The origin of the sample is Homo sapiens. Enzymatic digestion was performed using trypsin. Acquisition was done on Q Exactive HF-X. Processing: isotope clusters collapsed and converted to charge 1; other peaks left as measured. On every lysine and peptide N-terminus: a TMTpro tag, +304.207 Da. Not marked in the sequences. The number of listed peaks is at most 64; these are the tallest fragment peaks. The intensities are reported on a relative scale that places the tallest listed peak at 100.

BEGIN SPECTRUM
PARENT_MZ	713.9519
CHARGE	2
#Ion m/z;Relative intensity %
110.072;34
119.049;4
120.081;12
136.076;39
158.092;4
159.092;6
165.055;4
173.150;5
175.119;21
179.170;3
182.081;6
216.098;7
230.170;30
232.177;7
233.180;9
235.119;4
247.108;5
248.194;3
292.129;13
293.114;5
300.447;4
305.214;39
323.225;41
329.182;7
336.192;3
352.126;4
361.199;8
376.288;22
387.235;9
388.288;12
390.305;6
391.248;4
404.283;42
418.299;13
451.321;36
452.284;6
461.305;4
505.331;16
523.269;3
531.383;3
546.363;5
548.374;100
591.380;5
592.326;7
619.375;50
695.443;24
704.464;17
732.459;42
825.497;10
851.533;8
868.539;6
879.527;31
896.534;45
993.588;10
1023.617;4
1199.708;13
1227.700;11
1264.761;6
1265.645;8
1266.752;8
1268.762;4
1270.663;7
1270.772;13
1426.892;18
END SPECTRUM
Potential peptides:
1. VTNIFPK - high, 99%
Chemical formula: C55[13C]14H113N11[15N]4O16
Monoisotopic mass: 1425.8841 Da
Cleavages seen: 6 of 6
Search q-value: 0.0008
Species: Homo sapiens
Observed mass: 1425.889 Da
Residues whose order the peaks leave open: none
Explained peaks:
mz,ion
451.321,y1+
548.374,y2+
695.443,y3+
1023.617,y6+
404.283,b1+
505.331,b2+
619.375,b3+
732.459,b4+
879.527,b5+
376.288,a1+
591.380,a3+
704.464,a4+
851.533,a5+
1426.892,precursor+
216.098,internal-TN
329.182,internal-TNI
120.081,Imm-F
305.214,intact tag